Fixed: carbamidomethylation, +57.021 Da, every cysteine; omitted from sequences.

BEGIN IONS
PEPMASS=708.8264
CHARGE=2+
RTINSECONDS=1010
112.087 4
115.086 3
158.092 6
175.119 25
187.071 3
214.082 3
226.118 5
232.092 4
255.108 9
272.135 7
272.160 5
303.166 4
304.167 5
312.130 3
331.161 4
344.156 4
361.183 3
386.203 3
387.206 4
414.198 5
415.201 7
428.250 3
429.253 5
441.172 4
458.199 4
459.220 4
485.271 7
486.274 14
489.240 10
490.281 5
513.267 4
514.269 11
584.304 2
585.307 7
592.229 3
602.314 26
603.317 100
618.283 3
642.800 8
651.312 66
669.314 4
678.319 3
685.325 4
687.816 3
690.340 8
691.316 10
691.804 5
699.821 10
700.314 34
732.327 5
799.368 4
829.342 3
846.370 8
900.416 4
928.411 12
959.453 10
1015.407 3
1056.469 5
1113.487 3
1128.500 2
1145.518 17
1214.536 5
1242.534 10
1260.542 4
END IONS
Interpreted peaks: y11^2 (651.312) | parent-17^2 (700.314) | y1 (175.119) | y10 (1145.518) | b8 (928.411) | b11 (1242.534) | y8 (959.453) | parent-18^2 (699.821) | y4 (489.240) | b2-17 (255.108) | y7 (846.370) | y11-17^2 (642.800) | b2 (272.135) | y1-17 (158.092) | internal-GELN (414.198) | b9 (1056.469) | y6 (732.327) | a11 (1214.536) | b4 (458.199) | b4-17 (441.172) | b7 (799.368) | b6 (685.325) | a8 (900.416) | imm R-17 (112.087) | y3-17 (344.156) | y3 (361.183) | y5 (618.283) | internal-GE (187.071) | b10 (1113.487) | y7-17 (829.342) | b3-17 (312.130) | y10-17 (1128.500)
Proposed peptide: DRGELNNEQGER, 99%
Molecular formula: C54H89N21O24; Calculated monoisotopic mass: 1415.6389 Da; Mass error: -0.5 ppm; Explained intensity: 52%; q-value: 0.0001; Species: Bos taurus

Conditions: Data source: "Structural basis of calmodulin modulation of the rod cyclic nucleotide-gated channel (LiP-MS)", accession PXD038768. The sample was prepared from Bos taurus. Sample conditions: material: rod outer segment membranes. Proteolytic enzyme: trypsin. Note that the data were acquired on Orbitrap Exploris 480 with HCD fragmentation.